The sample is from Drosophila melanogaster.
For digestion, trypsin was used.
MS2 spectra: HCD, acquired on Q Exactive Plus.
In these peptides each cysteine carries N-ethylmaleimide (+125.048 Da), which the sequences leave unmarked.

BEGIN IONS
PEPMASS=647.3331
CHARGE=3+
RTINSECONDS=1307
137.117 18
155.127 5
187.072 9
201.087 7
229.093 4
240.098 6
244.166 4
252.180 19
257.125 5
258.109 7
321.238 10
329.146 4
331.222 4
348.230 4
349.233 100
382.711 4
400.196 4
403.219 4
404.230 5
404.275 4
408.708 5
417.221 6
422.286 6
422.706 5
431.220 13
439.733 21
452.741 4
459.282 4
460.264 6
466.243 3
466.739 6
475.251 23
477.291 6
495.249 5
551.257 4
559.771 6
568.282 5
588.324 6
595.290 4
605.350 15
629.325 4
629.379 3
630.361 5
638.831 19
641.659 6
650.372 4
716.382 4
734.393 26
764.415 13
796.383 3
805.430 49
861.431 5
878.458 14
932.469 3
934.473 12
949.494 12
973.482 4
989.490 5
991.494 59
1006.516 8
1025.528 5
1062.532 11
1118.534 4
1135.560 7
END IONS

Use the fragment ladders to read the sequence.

The precursor at m/z 647.3331 with charge 3+ has a neutral mass of 1938.977 Da.

y ladder from the C-terminus, baseline water + proton = 19.018:
y1 155.127: +136.109 = K(+8.01)
y2 252.180: +97.053 = P
y3 349.233: +97.053 = P
y4 477.291: +128.058 = Q
y5 605.350: +128.059 = Q
y6 734.393: +129.043 = E
y7 805.430: +71.037 = A
y8 934.473: +129.043 = E
y9 991.494: +57.021 = G
y10 1062.532: +71.038 = A
MH+ minus the last y ion: 877.45 = a gap, not read here

b ladder (N-terminus first), start = proton (1.007):
b? 321.238: +320.231 = a gap, not read here
b? 422.286: +101.048 = T
b? 650.372: +228.086 = a gap that could be M + P, or N + N
b? 764.415: +114.043 = N
b? 878.458: +114.043 = N
b? 949.494: +71.036 = A
b? 1006.516: +57.022 = G
b? 1135.560: +129.044 = E

Combined: [320.231 Da]T[228.086 Da]NNAGEAEQQPPK[+8.0142]. These steps give only the mass of each gap.

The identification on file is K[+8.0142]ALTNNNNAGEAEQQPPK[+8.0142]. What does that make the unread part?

320.231 = K[+8.0142]AL (calculated 320.230)
228.086 = NN (calculated 228.086)
Its calculated mass is 1938.973 Da, and the precursor gives 1938.977.

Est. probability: 99%
Assignments: 137.117 y1-H2O | 155.127 y1 | 187.072 GE internal | 201.087 EA internal | 229.093 NN internal | 240.098 EQ-H2O internal | 252.180 y2 | 257.125 QQ internal | 258.109 EQ internal | 321.238 b3 | 329.146 AEQ internal | 331.222 y3-H2O | 349.233 y3 | 382.711 b7^2 | 403.219 y7^2 | 404.275 b4-H2O | 422.286 b4 | 431.220 b8-NH3^2 | 439.733 b8^2 | 459.282 y4-H2O | 460.264 y4-NH3 | 466.243 b9-H2O^2 | 466.739 b9-NH3^2 | 475.251 b9^2 | 477.291 y4 | 495.249 b10-NH3^2 | 559.771 b11-NH3^2 | 568.282 b11^2 | 588.324 y5-NH3 | 595.290 b12-NH3^2 | 605.350 y5 | 641.659 p-NH3^3 | 650.372 b6 | 716.382 y6-H2O | 734.393 y6 | 764.415 b7 | 796.383 b15^2 | 805.430 y7 | 861.431 b8-NH3 | 878.458 b8 | 932.469 b9-NH3 | 934.473 y8 | 949.494 b9 | 973.482 y9-H2O | 989.490 b10-NH3 | 991.494 y9 | 1006.516 b10 | 1062.532 y10 | 1118.534 b11-NH3 | 1135.560 b11